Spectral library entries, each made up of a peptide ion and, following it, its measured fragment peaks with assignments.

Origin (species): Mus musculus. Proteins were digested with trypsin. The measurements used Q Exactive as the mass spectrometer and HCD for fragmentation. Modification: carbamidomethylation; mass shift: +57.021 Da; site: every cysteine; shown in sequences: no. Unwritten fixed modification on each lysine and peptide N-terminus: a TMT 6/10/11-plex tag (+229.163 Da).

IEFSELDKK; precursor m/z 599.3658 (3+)
110.072 42
120.081 31 <F immonium>
156.123 33
157.133 38
158.130 27
159.133 39
173.150 63
175.119 70
175.156 49
186.153 67
188.160 75
230.170 1000 <tag ion>
288.203 28
315.259 178 <a1>
317.203 28
343.254 206 <b1>
366.770 33
367.271 516 <y2²⁺>
376.276 192 <y1>
424.784 31 <y3²⁺>
425.262 60
444.303 50 <a2>
464.271 57
472.298 213 <b2>
481.327 91 <y4²⁺>
504.371 33
557.358 53
565.325 73
575.407 67
576.407 147
577.356 80
578.416 157
583.334 178
589.361 42 <y6²⁺>
591.371 38 <a3>
619.365 73 <b3>
662.898 74 <y7²⁺>
676.425 43
693.444 32
706.398 49 <b4>
711.410 28
719.913 69
727.419 99 <y8²⁺>
733.533 70 <y2>
783.956 41
789.436 34
807.447 39 <a5>
810.969 43
811.471 50
811.974 62
819.478 86
819.980 230
820.983 241
821.484 267
835.439 95 <b5>
848.560 35 <y3>
948.520 43 <b6>
1063.553 163 <b7>
1169.670 31
1479.823 35
1481.824 42
1483.824 39
1485.849 55
1487.837 36
Confidence: confident, 99%

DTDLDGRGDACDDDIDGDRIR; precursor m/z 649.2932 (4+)
108.247 26
112.087 48 <R-NH3 immonium>
115.087 34
132.054 26
157.109 31 <y1-H2O>
158.093 36 <y1-NH3>
158.118 52
175.119 200 <y1>
176.160 31
186.076 42
188.129 48
201.124 41
222.656 526 <y3²⁺>
230.170 110 <tag ion>
269.167 35
270.194 31 <y2-H2O>
288.203 112 <y2>
291.191 32
299.675 38 <y5-H2O²⁺>
300.166 53 <y5-NH3²⁺>
308.680 912 <y5²⁺>
312.130 36
345.197 200 <b1>
376.277 32
386.178 56 <internal DGRG>
391.092 30 <internal CDD>
402.224 51
419.713 130
422.736 306 <y7²⁺>
427.278 47 <y3-NH3>
429.680 27
438.686 534
446.246 38 <b2>
451.713 95
457.217 31
461.681 136
462.243 43
470.186 29
470.686 1000
480.250 221 <y8²⁺>
500.250 27
537.760 36 <y9²⁺>
556.322 50
561.272 354 <b3>
587.779 100 <b9²⁺>
599.331 58 <y5-NH3>
603.263 32
674.358 37 <b4>
710.811 42 <y12²⁺>
714.352 52 <y6-NH3>
760.826 38 <b12²⁺>
761.833 47
789.382 279 <b5>
818.342 57 <b13²⁺>
847.297 32
875.854 117 <b14²⁺>
962.326 142
963.073 31
975.119 29
1181.707 30
1191.445 38
1448.039 32
1628.789 35
2054.249 32
Confidence: confident, 99%